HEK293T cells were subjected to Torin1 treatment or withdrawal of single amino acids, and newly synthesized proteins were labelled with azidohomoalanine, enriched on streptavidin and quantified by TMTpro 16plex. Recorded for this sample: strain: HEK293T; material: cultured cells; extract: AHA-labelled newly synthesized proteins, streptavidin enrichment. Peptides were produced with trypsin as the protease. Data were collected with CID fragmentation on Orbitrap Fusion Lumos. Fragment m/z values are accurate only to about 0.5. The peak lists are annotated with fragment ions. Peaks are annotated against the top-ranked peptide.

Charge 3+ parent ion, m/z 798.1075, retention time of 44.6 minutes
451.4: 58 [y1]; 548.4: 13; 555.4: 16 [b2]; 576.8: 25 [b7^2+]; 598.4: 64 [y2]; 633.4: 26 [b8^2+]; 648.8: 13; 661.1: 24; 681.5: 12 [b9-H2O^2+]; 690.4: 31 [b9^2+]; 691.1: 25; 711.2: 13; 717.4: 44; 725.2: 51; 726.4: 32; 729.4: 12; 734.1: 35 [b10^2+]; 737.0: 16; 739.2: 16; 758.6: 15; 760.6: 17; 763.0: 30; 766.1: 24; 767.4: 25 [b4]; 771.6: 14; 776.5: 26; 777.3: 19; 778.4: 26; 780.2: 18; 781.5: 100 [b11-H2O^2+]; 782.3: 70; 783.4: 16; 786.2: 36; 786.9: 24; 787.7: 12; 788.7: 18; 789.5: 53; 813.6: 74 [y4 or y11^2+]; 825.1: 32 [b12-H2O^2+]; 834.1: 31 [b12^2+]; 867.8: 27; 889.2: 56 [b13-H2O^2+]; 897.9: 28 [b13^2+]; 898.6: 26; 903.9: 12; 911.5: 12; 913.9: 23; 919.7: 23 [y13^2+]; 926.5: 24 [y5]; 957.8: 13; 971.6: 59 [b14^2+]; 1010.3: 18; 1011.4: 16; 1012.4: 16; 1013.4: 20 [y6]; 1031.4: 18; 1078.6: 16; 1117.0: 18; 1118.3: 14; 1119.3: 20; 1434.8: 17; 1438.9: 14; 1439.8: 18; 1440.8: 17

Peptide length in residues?
15 residues.

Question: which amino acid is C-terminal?
Lysine, i.e. K.

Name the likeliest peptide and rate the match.
(tmtpro)-HLPDQEQLNSLSQFK(tmtpro) (99%)

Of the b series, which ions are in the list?
b2, b4, b7, b8, b9, b10, b12, b13 and b14.

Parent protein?
Protein diaphanous homolog 3 (DIAPH3, Q9NSV4), residues 760 to 774.